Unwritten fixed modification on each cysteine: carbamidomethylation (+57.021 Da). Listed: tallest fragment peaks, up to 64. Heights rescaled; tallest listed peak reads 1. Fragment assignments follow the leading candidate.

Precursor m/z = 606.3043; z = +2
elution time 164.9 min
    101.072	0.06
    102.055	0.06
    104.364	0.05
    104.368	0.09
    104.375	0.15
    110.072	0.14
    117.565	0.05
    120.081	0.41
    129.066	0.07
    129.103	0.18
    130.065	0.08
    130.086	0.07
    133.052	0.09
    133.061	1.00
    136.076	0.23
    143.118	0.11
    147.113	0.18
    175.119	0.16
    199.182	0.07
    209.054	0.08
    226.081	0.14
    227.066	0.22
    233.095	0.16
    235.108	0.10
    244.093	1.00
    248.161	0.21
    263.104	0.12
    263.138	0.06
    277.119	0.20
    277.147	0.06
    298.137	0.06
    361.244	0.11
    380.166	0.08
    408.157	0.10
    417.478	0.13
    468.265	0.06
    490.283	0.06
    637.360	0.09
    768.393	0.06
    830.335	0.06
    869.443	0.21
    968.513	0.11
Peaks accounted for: b2 at 244.093 | imm(F) at 120.081 | b2-NH3 at 227.066 | y7 at 869.443 | y2 at 248.161 | int FE at 277.119 | y1 at 147.113 | y1-H2O at 129.103 | int TM at 233.095 | b2-H2O at 226.081 | y8 at 968.513 | y3 at 361.244 | int MFE at 408.157 | y5 at 637.360 | int TMF at 380.166 | y1-NH3 at 130.086 | y4 at 490.283 | imm(E) at 102.055 | imm(Q) at 101.072 | y6 at 768.393
Peptide call: DQVTMFELTK, 99%
Chemical formula: C53H86N12O18S
Theoretical neutral mass: 1210.5904 Da
Precursor error: +3.0 ppm
Intensity explained: 55%
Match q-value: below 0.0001
Order not fixed by the main ion series: D1-Q2

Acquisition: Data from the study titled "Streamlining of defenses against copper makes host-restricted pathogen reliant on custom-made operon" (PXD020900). Material from Bordetella bronchiseptica was analysed. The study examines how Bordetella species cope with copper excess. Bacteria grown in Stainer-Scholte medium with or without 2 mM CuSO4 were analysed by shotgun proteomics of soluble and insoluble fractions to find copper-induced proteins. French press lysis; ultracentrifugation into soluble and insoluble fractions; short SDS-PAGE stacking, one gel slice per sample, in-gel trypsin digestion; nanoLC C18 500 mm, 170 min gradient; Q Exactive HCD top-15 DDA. Sample details: material: cells; medium: Stainer-Scholte medium. Digestion of the proteins employed trypsin. The measurements were made on Q Exactive.